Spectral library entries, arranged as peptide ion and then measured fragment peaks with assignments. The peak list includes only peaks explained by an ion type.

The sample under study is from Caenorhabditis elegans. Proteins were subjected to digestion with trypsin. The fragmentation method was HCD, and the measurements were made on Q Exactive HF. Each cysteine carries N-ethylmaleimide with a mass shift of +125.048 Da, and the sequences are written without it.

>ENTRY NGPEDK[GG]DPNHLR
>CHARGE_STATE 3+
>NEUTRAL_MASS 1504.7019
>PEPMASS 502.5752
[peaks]
mz:127.09 | height:152 | assignment:int GP-CO
mz:144.08 | height:186 | assignment:a(2)
mz:155.08 | height:121 | assignment:int GP
mz:172.07 | height:190 | assignment:b(2)
mz:175.12 | height:209 | assignment:y(1)
mz:227.10 | height:75 | assignment:int PE
mz:252.10 | height:99 | assignment:b(3)-NH3
mz:288.20 | height:188 | assignment:y(2)
mz:310.17 | height:201 | assignment:y(5)-NH3++
mz:318.68 | height:999 | assignment:y(5)++
mz:342.13 | height:80 | assignment:int PED
mz:425.26 | height:261 | assignment:y(3)
mz:445.55 | height:463 | assignment:y(10)+++
mz:464.56 | height:139 | assignment:y(11)+++
mz:464.89 | height:170 | assignment:y(11)+++ iso1
mz:497.27 | height:152 | assignment:y(7)++
mz:539.30 | height:187 | assignment:y(4)
mz:554.78 | height:230 | assignment:y(8)++
mz:610.30 | height:181 | assignment:y(9)-H2O++
mz:610.80 | height:193 | assignment:y(9)-H2O++ iso1
mz:619.30 | height:160 | assignment:y(9)++
mz:636.36 | height:776 | assignment:y(5)
mz:667.83 | height:398 | assignment:y(10)++
mz:696.34 | height:243 | assignment:y(11)++
mz:699.30 | height:209 | assignment:int PEDK[GG]D
mz:751.38 | height:145 | assignment:y(6)
$$$$
Estimated confidence: 99%

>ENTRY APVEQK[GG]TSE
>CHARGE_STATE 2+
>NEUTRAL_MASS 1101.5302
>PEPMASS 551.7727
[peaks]
mz:84.04 | height:93 | assignment:immonium E-H2O
mz:102.06 | height:159 | assignment:immonium E
mz:130.05 | height:96 | assignment:y(1)-H2O
mz:141.10 | height:730 | assignment:a(2)
mz:148.06 | height:717 | assignment:y(1)
mz:169.10 | height:873 | assignment:b(2)
mz:169.13 | height:229 | assignment:int PV-CO
mz:189.09 | height:206 | assignment:int TS
mz:197.13 | height:209 | assignment:int PV
mz:217.08 | height:239 | assignment:y(2)-H2O
mz:235.09 | height:999 | assignment:y(2)
mz:268.17 | height:205 | assignment:b(3)
mz:326.17 | height:90 | assignment:int PVE
mz:336.14 | height:146 | assignment:y(3)
mz:344.19 | height:96 | assignment:int K[GG]T
mz:397.21 | height:257 | assignment:b(4)
mz:454.23 | height:103 | assignment:int PVEQ
mz:469.24 | height:93 | assignment:b(8)-H2O++
mz:500.25 | height:114 | assignment:int EQK[GG]
mz:516.25 | height:279 | assignment:y(8)++
mz:525.27 | height:231 | assignment:b(5)
mz:578.28 | height:156 | assignment:y(4)
mz:696.37 | height:91 | assignment:int PVEQK[GG]
mz:767.40 | height:194 | assignment:b(6)
mz:797.41 | height:96 | assignment:int PVEQK[GG]T
mz:817.37 | height:86 | assignment:y(6)-H2O
mz:835.38 | height:150 | assignment:y(6)
mz:868.45 | height:183 | assignment:b(7)
mz:934.45 | height:182 | assignment:y(7)
$$$$
Estimated confidence: 99%

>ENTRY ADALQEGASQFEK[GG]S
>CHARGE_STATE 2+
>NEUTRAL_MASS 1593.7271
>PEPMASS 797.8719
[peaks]
mz:120.08 | height:68 | assignment:immonium F
mz:157.13 | height:72 | assignment:int AL-CO
mz:185.13 | height:52 | assignment:int AL
mz:187.07 | height:180 | assignment:b(2)
mz:230.11 | height:118 | assignment:a(3)
mz:242.15 | height:102 | assignment:int LQ
mz:258.11 | height:999 | assignment:b(3)
mz:300.16 | height:57 | assignment:int DAL
mz:313.19 | height:52 | assignment:int ALQ
mz:315.13 | height:56 | assignment:int QEG
mz:343.20 | height:188 | assignment:a(4)
mz:348.19 | height:509 | assignment:y(2)
mz:354.18 | height:99 | assignment:int EK[GG]-H2O
mz:371.19 | height:220 | assignment:b(4)
mz:372.19 | height:100 | assignment:int EK[GG]
mz:386.17 | height:55 | assignment:int QEGA
mz:459.22 | height:139 | assignment:y(3)-H2O
mz:477.23 | height:121 | assignment:y(3)
mz:499.25 | height:86 | assignment:b(5)
mz:519.26 | height:194 | assignment:int FEK[GG]
mz:624.30 | height:164 | assignment:y(4)
mz:628.29 | height:76 | assignment:b(6)
mz:734.35 | height:107 | assignment:y(5)-H2O
mz:756.35 | height:68 | assignment:b(8)
mz:839.39 | height:116 | assignment:y(6)
mz:910.43 | height:53 | assignment:y(7)
mz:967.45 | height:189 | assignment:y(8)
mz:1078.48 | height:55 | assignment:y(9)-H2O
mz:1096.49 | height:151 | assignment:y(9)
mz:1207.53 | height:140 | assignment:y(10)-NH3
mz:1224.55 | height:65 | assignment:y(10)
$$$$
Estimated confidence: 99%

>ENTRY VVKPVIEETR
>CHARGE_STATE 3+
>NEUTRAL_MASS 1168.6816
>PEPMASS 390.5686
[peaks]
mz:84.04 | height:45 | assignment:immonium E-H2O
mz:84.08 | height:314 | assignment:immonium K-NH3
mz:86.10 | height:999 | assignment:immonium L/I
mz:102.06 | height:56 | assignment:immonium E
mz:169.13 | height:60 | assignment:int PV-CO
mz:171.15 | height:136 | assignment:a(2)
mz:175.12 | height:63 | assignment:y(1)
mz:197.13 | height:80 | assignment:int PV
mz:276.17 | height:134 | assignment:y(2)
mz:315.17 | height:52 | assignment:y(5)-H2O++
mz:325.22 | height:60 | assignment:int VKP
mz:405.21 | height:105 | assignment:y(3)
mz:422.23 | height:90 | assignment:y(7)++
mz:486.28 | height:57 | assignment:y(8)++
mz:516.24 | height:51 | assignment:y(4)-H2O
mz:523.36 | height:63 | assignment:b(5)
mz:534.25 | height:221 | assignment:y(4)
mz:647.34 | height:83 | assignment:y(5)
mz:843.46 | height:185 | assignment:y(7)
$$$$
Estimated confidence: 99%

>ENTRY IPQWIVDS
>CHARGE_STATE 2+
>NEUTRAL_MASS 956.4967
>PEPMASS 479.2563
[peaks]
mz:70.07 | height:181 | assignment:immonium P
mz:72.08 | height:409 | assignment:immonium V
mz:86.10 | height:999 | assignment:immonium L/I
mz:88.04 | height:86 | assignment:y(1)-H2O
mz:101.07 | height:47 | assignment:immonium Q
mz:106.05 | height:278 | assignment:y(1)
mz:203.07 | height:132 | assignment:y(2)-H2O
mz:211.14 | height:55 | assignment:b(2)
mz:215.10 | height:61 | assignment:int VD
mz:221.08 | height:172 | assignment:y(2)
mz:226.12 | height:107 | assignment:int PQ
mz:412.20 | height:92 | assignment:int PQW
mz:497.29 | height:53 | assignment:a(4)
mz:525.28 | height:141 | assignment:b(4)
mz:638.37 | height:87 | assignment:b(5)
$$$$
Estimated confidence: 98%

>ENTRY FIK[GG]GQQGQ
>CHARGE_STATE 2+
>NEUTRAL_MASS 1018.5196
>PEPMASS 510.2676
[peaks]
mz:84.04 | height:151 | assignment:immonium Q-NH3
mz:86.10 | height:517 | assignment:immonium L/I
mz:101.07 | height:166 | assignment:immonium Q
mz:120.08 | height:705 | assignment:immonium F
mz:130.05 | height:276 | assignment:y(1)-NH3
mz:147.08 | height:543 | assignment:y(1)
mz:186.09 | height:128 | assignment:y(2)-H2O
mz:187.07 | height:266 | assignment:y(2)-NH3
mz:204.10 | height:365 | assignment:y(2)
mz:233.16 | height:999 | assignment:a(2)
mz:261.16 | height:185 | assignment:b(2)
mz:300.17 | height:73 | assignment:int K[GG]G
mz:314.15 | height:141 | assignment:y(3)-H2O
mz:315.13 | height:70 | assignment:y(3)-NH3
mz:332.16 | height:87 | assignment:y(3)
mz:428.23 | height:165 | assignment:b(7)-H2O++
mz:503.30 | height:136 | assignment:b(3)
mz:517.24 | height:42 | assignment:y(5)
mz:556.28 | height:140 | assignment:int K[GG]GQQ
mz:688.38 | height:40 | assignment:b(5)
mz:742.35 | height:125 | assignment:y(6)-NH3
mz:759.37 | height:275 | assignment:y(6)
$$$$
Estimated confidence: 99%